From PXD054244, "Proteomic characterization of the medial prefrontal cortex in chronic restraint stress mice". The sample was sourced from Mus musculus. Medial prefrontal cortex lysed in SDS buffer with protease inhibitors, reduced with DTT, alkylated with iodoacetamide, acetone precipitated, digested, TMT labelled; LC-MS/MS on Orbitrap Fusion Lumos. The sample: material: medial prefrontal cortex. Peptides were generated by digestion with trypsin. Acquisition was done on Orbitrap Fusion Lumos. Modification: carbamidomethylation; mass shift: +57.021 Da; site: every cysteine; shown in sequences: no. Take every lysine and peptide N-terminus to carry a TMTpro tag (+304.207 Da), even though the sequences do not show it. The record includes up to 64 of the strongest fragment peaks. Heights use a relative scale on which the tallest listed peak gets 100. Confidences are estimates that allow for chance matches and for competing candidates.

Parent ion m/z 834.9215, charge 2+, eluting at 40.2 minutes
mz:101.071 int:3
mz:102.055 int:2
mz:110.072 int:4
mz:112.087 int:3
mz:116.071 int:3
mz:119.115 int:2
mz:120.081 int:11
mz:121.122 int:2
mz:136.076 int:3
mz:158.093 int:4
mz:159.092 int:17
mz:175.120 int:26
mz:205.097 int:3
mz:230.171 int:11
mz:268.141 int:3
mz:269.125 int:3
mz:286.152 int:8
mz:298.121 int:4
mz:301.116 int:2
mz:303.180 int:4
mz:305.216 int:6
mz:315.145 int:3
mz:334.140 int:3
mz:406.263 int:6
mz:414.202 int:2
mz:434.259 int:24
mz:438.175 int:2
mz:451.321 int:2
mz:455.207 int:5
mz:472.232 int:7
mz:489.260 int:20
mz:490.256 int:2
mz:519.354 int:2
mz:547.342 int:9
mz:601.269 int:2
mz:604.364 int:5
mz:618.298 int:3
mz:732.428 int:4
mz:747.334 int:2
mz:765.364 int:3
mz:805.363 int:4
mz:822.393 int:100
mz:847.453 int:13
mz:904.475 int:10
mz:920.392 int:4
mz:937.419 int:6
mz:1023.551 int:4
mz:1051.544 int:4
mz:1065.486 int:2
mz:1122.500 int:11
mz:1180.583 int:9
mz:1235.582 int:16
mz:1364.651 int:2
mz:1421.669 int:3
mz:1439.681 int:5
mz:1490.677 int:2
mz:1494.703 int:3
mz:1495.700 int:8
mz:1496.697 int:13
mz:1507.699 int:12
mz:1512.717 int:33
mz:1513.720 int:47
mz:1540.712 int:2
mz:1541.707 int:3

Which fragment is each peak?
mz,ion
175.120,y1
303.180,y2
489.260,y3
618.298,y4
765.364,y5
822.393,y6
937.419,y7
1065.486,y8
1122.500,y9
1235.582,y10
434.259,b1
547.342,b2
604.364,b3
732.428,b4
847.453,b5
904.475,b6
1051.544,b7
1180.583,b8
158.093,y1-NH3
286.152,y2-NH3
472.232,y3-NH3
601.269,y4-NH3
805.363,y6-NH3
920.392,y7-NH3
406.263,a1
519.354,a2
1023.551,a7
205.097,GF internal
301.116,GQD internal
315.145,WQ internal
334.140,GFE internal
414.202,IGQD internal
101.071,imm. Q
102.055,imm. E
112.087,imm. R-NH3
120.081,imm. F
159.092,imm. W
305.216,tag ion

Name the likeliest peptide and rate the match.
EIGQDGFEWQR
Confidence: 0.99
Also possible: none found

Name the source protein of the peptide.
Isoform 4 of Microtubule-associated protein 4 (Map4, P27546-4), residues 37 to 47 (not unique: other genes encoding it, 1).

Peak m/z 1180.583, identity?
The signal at m/z 1180.583 corresponds to b8, namely the first 8 residues (EIGQDGFE), charge 1+.

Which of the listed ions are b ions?
b1, b2, b3, b4, b5, b6, b7 and b8.